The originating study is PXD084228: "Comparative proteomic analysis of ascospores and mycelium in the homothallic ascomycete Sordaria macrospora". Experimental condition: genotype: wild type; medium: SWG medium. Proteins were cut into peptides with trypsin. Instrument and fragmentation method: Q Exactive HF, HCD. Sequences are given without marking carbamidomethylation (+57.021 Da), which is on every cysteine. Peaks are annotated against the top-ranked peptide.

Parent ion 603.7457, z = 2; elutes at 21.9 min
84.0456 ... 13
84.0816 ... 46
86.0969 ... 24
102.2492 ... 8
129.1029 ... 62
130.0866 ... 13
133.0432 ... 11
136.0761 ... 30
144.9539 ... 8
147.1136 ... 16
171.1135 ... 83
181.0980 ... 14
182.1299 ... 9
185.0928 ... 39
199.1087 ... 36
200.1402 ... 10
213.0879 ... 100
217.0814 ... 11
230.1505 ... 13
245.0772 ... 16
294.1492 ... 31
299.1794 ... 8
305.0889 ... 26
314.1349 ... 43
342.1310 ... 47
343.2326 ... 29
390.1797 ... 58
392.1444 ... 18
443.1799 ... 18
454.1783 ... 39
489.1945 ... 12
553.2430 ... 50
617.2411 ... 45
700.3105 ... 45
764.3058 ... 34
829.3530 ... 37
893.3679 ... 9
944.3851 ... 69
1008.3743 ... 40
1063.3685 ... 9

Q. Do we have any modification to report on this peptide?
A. Yes. To be listed: oxidation on M8.

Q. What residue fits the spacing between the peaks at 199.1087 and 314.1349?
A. The residue matching the gap of 115.0262 is aspartate (D), residue mass 115.0269.

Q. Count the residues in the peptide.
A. The peptide has 9 residues.

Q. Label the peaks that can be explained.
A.
147.1136: y1 +K
294.1492: y2 +M[+15.9949]
454.1783: y3 +C
617.2411: y4 +Y
764.3058: y5 +F
893.3679: y6 +E
1008.3743: y7 +D
199.1087: b2 +TP
314.1349: b3 +D
443.1799: b4 +E
129.1029: y1-H2O
130.0866: y1-NH3
230.1505: y2-CH4SO
390.1797: y3-CH4SO
553.2430: y4-CH4SO
700.3105: y5-CH4SO
829.3530: y6-CH4SO
944.3851: y7-CH4SO
181.0980: b2-H2O
171.1135: a2
342.1310: internal PDE
392.1444: internal DEF
84.0456: Imm-E-H2O
84.0816: Imm-K-NH3
133.0432: Imm-C(cam)
136.0761: Imm-Y

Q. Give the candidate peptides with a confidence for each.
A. TPDEFYCM[+15.9949]K [very strong, 99%]

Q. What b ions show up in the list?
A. b2, b3 and b4.

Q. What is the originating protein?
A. Glutamate pyruvate transaminase (SMACR_06144, A0A8S8ZJI5), residues 427 to 435.